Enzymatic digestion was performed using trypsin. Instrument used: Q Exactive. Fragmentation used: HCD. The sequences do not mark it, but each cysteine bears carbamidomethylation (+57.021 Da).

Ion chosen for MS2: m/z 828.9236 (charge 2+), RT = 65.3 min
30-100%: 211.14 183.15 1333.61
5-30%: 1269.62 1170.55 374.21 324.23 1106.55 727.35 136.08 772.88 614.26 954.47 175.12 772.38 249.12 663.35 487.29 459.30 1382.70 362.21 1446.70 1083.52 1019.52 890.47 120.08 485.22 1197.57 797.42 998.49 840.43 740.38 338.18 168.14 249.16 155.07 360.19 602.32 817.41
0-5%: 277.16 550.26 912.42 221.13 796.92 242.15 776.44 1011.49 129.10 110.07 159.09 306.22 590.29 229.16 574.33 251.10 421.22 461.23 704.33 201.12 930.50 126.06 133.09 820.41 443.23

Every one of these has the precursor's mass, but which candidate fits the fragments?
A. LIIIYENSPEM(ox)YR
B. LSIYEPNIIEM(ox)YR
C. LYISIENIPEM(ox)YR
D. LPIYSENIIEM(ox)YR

Chosen: D (LPIYSENIIEM(ox)YR). The b and y ions that match come to 5 for A, 11 for B, 6 for C and 17 for D.

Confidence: 0.99
Fragment matches: 175.12 [y1], 338.18 [y2], 485.22 [y3], 614.26 [y4], 727.35 [y5], 840.43 [y6], 954.47 [y7], 1083.52 [y8], 1170.55 [y9], 1333.61 [y10], 1446.70 [y11], 772.38 [y12++], 211.14 [b2], 324.23 [b3], 487.29 [b4], 817.41 [b7], 930.50 [b8], 421.22 [y3-CH4SO], 550.26 [y4-CH4SO], 663.35 [y5-CH4SO], 776.44 [y6-CH4SO], 890.47 [y7-CH4SO], 1019.52 [y8-CH4SO], 1106.55 [y9-CH4SO], 1269.62 [y10-CH4SO], 1382.70 [y11-CH4SO], 740.38 [y12-CH4SO++], 306.22 [b3-H2O], 183.15 [a2], 459.30 [a4], 796.92 [precursor-CH4SO++], 820.41 [precursor-NH3++], 249.16 [int(IY-CO)], 251.10 [int(YS)], 277.16 [int(IY)], 374.21 [int(PIY)], 590.29 [int(PIYSE)], 704.33 [int(PIYSEN)], 136.08 [imm(Y)], 772.88 [y12++ isotope], 797.42 [precursor-CH4SO++ isotope]